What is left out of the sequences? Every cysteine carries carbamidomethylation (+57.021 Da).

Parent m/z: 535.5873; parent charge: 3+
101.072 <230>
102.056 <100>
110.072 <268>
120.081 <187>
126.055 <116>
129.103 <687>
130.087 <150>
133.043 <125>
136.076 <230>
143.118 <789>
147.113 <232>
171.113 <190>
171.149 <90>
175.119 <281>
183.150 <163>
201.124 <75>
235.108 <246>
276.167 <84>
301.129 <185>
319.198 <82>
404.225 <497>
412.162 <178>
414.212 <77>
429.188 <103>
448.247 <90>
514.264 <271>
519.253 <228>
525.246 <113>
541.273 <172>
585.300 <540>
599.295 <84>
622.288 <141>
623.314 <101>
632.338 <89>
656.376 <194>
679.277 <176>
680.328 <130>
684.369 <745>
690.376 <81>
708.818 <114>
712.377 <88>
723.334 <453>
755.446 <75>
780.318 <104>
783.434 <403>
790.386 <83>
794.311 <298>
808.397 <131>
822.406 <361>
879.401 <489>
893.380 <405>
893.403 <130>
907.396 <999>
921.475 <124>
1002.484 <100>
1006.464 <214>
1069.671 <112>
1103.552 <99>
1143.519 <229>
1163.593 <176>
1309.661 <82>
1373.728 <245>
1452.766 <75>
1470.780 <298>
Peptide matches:
  GLQYHIVDCDGATR | 99%
Mods: only the fixed ones
Calculated monoisotopic mass: 1603.7413 Da
Precursor error: -0.8 ppm
Matched intensity: 31%
Bond coverage: 9 of 13
From protein: Rib72 protein-like protein (Tb10.6k15.2920, Q38AJ5)
Location: 159-172
Taxon: Trypanosoma brucei
Order not fixed by the main ion series: G1-L2, Q3-Y4, D8-C9, G11-A12
Peak assignments: 101.072 -> Q immonium, 110.072 -> H immonium, 133.043 -> C(cam) immonium, 136.076 -> Y immonium, 143.118 -> a2, 171.113 -> b2, 175.119 -> y1, 276.167 -> y2, 404.225 -> y4, 414.212 -> internal-YHI, 429.188 -> internal-QYH, 519.253 -> y5, 599.295 -> b5, 708.818 -> y12-H2O^2, 712.377 -> b6, 794.311 -> y7, 893.380 -> y8, 1006.464 -> y9, 1143.519 -> y10

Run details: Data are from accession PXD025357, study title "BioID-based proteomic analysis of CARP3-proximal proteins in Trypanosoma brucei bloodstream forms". The sample was obtained from Trypanosoma brucei. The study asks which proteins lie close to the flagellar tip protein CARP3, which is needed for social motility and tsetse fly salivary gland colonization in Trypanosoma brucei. Enzymatic digestion was performed using trypsin. Instrument | Q Exactive. The software merged each recognised isotope cluster into one peak at charge 1.